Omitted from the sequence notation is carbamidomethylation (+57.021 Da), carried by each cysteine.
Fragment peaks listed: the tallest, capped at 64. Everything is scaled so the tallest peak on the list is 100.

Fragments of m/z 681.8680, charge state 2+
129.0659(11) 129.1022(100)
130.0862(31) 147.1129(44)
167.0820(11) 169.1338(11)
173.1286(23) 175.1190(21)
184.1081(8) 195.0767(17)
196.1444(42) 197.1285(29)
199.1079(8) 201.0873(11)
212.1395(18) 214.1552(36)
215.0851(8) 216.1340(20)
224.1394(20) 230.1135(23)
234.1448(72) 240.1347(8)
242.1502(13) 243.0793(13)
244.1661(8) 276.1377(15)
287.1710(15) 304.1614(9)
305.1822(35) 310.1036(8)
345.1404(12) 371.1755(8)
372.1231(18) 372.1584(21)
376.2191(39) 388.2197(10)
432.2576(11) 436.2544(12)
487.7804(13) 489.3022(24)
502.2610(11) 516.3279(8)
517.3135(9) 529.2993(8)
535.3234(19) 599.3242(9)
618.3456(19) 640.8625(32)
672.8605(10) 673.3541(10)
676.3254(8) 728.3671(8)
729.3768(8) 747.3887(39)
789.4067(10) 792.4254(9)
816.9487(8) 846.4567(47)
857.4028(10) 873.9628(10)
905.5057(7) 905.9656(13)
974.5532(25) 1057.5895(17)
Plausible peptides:
1. QIM[Oxidation]KVEEIAASK, 99%
Molecular formula: C58H103N15O20S; Explained intensity: 60%; Cleavages seen: 10 of 11; Protein match: Large ribosomal subunit protein eL20 (RPL18A, Q02543); Protein positions: 125-136; Species: Homo sapiens; Residues whose order the peaks leave open: Q1-I2
Ion assignments:
129.1022 → y1-H2O
130.0862 → y1-NH3
147.1129 → y1
214.1552 → a2
216.1340 → y2-H2O
224.1394 → b2-H2O
230.1135 → internal AAS
234.1448 → y2
242.1502 → b2
276.1377 → internal M[Oxidation]K
287.1710 → y3-H2O
305.1822 → y3
371.1755 → b3-H2O
372.1584 → b3-NH3
376.2191 → y4
487.7804 → y9++
489.3022 → y5
599.3242 → b5-NH3
618.3456 → y6
672.8605 → precursor-H2O++
673.3541 → precursor-NH3++
728.3671 → b6-NH3
729.3768 → y7-H2O
747.3887 → y7
846.4567 → y8
857.4028 → b7-NH3
974.5532 → y9
1057.5895 → y10-CH4SO

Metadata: The sample under study is from Homo sapiens. Sample details: clinical group: histologically normal; time: fetal; material: testis; extract: basic reversed-phase peptide fractionation; method: basic reversed-phase fractionation, LTQ Orbitrap Elite; fraction: 13. Fragmentation was done with HCD.